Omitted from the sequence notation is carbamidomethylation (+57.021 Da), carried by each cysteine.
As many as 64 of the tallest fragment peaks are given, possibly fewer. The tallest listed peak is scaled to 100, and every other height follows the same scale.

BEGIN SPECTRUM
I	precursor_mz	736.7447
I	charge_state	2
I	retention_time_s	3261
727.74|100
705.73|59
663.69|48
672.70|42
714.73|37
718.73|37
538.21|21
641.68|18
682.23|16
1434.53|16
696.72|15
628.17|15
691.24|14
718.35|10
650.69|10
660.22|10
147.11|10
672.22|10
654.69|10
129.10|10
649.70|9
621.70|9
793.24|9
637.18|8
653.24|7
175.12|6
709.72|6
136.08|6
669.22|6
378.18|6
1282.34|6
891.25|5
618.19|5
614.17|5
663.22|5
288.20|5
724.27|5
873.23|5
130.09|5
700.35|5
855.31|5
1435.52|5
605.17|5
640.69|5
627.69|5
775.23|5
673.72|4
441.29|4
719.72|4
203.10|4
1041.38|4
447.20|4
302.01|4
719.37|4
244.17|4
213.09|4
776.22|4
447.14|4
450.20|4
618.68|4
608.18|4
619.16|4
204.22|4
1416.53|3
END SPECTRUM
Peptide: ETYGEMADCCAK plus a calcium ion in place of two protons (+37.947 Da), site not determined 75%; alternatively anything else 25%
Measured neutral mass: 1471.475 Da
Annotated peaks:
prec-H2O++ 727.74
y4 538.21
y1 147.11
y11++ 672.22
y1-H2O 129.10
y10++ 621.70
y5 653.24
immonium Y 136.08
y3 378.18
y11-H2O++ 663.22
y6 724.27
y1-NH3 130.09
y7 855.31
a2 203.10
b2-H2O 213.09

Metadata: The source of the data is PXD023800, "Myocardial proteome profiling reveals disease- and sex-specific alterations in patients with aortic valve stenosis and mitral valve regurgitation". The sample is from Homo sapiens. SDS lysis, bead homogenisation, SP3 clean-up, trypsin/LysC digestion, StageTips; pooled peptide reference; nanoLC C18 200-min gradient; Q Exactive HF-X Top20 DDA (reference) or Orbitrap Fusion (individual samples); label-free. Conditions of this sample: run type: pooled QC; method: Q Exactive HF-X, label-free data-dependent acquisition, unfractionated. Proteins were subjected to digestion with trypsin. The peptide ions were fragmented by HCD.